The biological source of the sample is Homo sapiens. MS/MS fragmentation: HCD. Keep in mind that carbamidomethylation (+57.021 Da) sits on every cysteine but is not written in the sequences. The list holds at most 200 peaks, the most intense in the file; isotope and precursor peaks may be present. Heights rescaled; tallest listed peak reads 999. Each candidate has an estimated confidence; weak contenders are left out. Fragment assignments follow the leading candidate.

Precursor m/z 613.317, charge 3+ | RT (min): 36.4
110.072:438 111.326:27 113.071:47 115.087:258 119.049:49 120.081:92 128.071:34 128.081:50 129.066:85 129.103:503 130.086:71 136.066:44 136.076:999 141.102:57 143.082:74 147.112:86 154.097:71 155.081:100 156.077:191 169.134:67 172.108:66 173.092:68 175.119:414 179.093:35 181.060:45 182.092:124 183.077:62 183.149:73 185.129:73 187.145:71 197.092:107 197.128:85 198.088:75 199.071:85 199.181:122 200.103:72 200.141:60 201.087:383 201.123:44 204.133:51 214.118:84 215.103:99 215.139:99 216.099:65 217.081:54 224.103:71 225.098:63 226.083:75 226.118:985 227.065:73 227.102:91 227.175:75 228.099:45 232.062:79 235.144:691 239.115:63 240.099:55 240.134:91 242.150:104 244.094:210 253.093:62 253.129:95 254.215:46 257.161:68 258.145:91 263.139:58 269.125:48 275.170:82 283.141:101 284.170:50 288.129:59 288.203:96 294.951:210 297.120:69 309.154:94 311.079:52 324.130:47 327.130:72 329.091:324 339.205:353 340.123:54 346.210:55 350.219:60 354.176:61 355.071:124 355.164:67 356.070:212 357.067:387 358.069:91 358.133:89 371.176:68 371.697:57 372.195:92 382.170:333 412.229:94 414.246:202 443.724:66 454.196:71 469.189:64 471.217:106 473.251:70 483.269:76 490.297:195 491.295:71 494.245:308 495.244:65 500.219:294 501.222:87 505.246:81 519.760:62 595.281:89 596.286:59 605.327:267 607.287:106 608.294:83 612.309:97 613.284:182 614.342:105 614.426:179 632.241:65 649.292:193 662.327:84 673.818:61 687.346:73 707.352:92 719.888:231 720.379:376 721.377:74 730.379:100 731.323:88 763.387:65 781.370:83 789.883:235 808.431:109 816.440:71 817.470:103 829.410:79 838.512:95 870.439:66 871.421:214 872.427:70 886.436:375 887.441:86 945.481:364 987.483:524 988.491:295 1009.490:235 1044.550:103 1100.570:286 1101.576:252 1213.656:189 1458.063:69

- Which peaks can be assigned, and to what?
  y1 = 175.12, y2 = 288.20, y4 = 490.30, y5 = 605.33, y6++ = 371.70, y7 = 829.41, y8 = 886.44, y8++ = 443.72, y9 = 987.48, y9++ = 494.25, y10 = 1100.57, y11 = 1213.66, y13++ = 719.89, b2 = 200.10, b2-H2O = 182.09, b2-NH3 = 183.08, b3-H2O = 253.13, b4-H2O = 382.17, b6-H2O = 607.29, a2 = 172.11, internal PQI = 339.21, internal SHD = 340.12, internal EPQ = 355.16, Imm-H = 110.07, b6-H2O iso1 = 608.29, y8 iso1 = 887.44, y9 iso1 = 988.49, y10 iso1 = 1101.58

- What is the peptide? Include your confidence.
  QAAEPQIITGSHDTTIR
Match confidence: 0.99
Lower-ranked matches: nothing close

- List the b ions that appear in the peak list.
  b2.

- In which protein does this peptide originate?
  Pleiotropic regulator 1 (PLRG1, O43660), residues 339 to 355.

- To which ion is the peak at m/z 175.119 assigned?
  The peak at m/z 175.119 is y1: the last residue (R), charge 1+.